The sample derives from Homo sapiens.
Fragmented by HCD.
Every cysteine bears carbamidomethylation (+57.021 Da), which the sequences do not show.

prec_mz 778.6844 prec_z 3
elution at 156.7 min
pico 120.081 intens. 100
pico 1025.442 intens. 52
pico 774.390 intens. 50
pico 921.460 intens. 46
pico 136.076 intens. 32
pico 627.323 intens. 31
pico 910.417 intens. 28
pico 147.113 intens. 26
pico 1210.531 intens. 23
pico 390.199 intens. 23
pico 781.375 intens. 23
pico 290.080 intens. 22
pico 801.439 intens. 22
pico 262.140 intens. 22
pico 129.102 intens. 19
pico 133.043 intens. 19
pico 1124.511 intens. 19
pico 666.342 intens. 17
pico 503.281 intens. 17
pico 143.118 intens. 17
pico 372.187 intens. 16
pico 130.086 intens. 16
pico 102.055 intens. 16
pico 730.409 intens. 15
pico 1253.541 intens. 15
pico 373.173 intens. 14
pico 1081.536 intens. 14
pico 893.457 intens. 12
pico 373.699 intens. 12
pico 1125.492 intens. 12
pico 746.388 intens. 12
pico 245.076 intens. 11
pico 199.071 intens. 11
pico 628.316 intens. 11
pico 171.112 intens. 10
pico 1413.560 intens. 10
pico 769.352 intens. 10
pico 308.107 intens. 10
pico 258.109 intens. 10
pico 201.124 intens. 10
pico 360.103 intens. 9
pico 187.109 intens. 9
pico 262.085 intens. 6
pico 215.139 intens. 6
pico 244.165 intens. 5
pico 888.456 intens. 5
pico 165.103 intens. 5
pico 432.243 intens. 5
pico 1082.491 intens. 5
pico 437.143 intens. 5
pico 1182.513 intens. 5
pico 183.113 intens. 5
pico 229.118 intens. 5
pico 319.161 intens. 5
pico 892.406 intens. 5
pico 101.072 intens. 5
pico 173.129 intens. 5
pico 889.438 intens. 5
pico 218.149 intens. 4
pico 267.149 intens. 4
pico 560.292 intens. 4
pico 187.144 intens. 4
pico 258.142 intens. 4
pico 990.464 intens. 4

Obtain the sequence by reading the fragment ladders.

Converting the precursor at m/z 778.6844 (3+) to neutral mass gives 2333.031 Da.

Reading the y ions from the C-terminus, with water plus a proton (19.018) as the start:
y1 147.113: +128.095 = K
y2 262.140: +115.027 = D
y3 390.199: +128.059 = Q
y4 503.281: +113.082 = L/I
y5 666.342: +163.061 = Y
y6 781.375: +115.033 = D
y7 910.417: +129.042 = E
y8 1025.442: +115.025 = D
y9 1124.511: +99.069 = V
y10 1253.541: +129.030 = E
Remaining mass between the last y ion and MH+: 1080.50 = a gap of unknown composition

Stepping through the b ions from the N-terminus, beginning from a proton (1.007):
b2 171.112: +170.105 = a gap consistent with A + V, or G + L/I
b 627.323: +456.211 = a gap of unknown composition
b 774.390: +147.067 = F
b 921.460: +147.070 = F
b 1210.531: +289.071 = a gap consistent with C(+57.02) + E

Joining the ladders at b 921.460 and y 1253.541: 160.04 = C(+57.02)

From these steps alone: [170.105 Da][456.211 Da]FFCEVDEDYLQDK. L is written for L/I.

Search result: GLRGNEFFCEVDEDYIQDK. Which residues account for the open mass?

The gap of 170.105 is GL, calculated 170.106.
The gap of 456.211 is RGNE, calculated 456.208.
Calculated mass 2333.027 Da; observed 2333.031 Da.

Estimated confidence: 99%
Explained peaks: y1 147.113; y2 262.140; y3 390.199; y4 503.281; y5 666.342; y6 781.375; y7 910.417; y8 1025.442; y9 1124.511; y10 1253.541; b2 171.112; b6 627.323; b7 774.390; b8 921.460; b10 1210.531; y1-18 129.102; y1-17 130.086; y3-18 372.187; y3-17 373.173; y7-18 892.406; a2 143.118; a8 893.457; internal EV-28 201.124; internal EV 229.118; internal DE 245.076; internal CE-28 262.085; internal CE 290.080; internal FC 308.107; internal DED 360.103; imm. Q 101.072; imm. E 102.055; imm. F 120.081; imm. C(cam) 133.043; imm. Y 136.076